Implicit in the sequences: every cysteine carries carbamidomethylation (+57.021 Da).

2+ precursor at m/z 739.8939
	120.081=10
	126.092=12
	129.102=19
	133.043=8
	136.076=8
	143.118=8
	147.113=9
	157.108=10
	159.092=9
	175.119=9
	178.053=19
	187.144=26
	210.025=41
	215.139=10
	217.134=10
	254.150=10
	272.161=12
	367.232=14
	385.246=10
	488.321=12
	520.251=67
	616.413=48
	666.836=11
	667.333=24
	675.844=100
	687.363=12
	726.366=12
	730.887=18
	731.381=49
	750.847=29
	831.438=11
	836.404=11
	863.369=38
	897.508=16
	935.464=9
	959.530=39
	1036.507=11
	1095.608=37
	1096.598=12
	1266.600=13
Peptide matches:
#1 RTFDMPDSLIRK 0.90
Modified residues: none
Precursor mass error: +1.4 ppm
Intensity explained: 37%
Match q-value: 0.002
Neutral mass: 1477.773 Da
Annotation: 520.25 = b4; 731.38 = parent-NH3++; 616.41 = y5; 959.53 = y8; 863.37 = b7; 129.10 = y1-H2O; 730.89 = parent-H2O++; 666.84 = b11++; 120.08 = imm F; 147.11 = y1

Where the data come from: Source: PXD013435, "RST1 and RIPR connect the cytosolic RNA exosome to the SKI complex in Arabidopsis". Species sampled: Arabidopsis thaliana. Experimental condition: strain: Col-0; material: flower buds. The digestion used trypsin. Instrument for these spectra: Q Exactive.